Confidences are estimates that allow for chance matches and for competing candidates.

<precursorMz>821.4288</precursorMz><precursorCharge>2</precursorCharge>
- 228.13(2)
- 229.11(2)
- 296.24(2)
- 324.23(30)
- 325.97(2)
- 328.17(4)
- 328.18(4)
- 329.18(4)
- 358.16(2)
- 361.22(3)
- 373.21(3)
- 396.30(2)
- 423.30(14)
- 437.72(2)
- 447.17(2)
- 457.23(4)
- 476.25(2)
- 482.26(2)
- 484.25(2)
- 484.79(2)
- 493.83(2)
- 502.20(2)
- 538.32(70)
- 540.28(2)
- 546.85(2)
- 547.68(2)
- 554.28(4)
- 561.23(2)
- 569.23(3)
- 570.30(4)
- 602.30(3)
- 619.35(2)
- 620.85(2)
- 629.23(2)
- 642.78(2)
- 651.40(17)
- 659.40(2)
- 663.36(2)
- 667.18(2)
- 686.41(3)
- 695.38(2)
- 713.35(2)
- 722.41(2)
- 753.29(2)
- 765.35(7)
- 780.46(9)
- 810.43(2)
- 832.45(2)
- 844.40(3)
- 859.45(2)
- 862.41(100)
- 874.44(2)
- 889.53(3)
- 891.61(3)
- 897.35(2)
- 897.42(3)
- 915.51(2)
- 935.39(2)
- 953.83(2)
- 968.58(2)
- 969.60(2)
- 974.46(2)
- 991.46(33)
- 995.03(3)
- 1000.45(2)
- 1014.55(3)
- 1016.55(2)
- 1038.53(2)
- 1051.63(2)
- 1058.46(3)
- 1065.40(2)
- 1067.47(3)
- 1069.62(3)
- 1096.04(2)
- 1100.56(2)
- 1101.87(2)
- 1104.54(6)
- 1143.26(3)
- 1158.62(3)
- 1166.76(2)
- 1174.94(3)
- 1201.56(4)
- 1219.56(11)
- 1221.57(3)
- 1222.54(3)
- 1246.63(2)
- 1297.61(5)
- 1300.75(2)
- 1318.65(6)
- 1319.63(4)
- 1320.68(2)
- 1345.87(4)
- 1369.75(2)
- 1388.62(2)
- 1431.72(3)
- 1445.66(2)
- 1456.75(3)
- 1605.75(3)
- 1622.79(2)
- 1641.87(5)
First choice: [Delta:H(2)C(2)]-AILVDLEPGTMDSVR
Posterior probability: 90%
PTMs: an acetaldehyde adduct on the N-terminus; Theoretical neutral mass: 1640.8444 Da; Cleavages seen: 9 of 14; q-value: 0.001; Neutral mass: 1640.843 Da; Stretches of unproven order: A1-I2, G9-M11, S13-R15
Peak labels: a3 at 296.24, b3 at 324.23, int LVD at 328.18, y3 at 361.22, b4 at 423.30, int VDLE at 457.23, y4 at 476.25, int PGTMD at 502.20, b5 at 538.32, b6 at 651.40, y7 at 765.35, b7 at 780.46, y8-H2O at 844.40, y8 at 862.41, y9 at 991.46, y10 at 1104.54, y11-H2O at 1201.56, y11 at 1219.56, y12 at 1318.65, y13 at 1431.72

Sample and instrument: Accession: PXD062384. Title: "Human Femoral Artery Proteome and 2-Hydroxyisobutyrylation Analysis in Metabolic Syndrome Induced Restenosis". The sample comes from Homo sapiens. The peptides come from proteins digested with trypsin. Mass spectrometer: timsTOF Pro. Note that fragments of known charge are reported as if singly charged.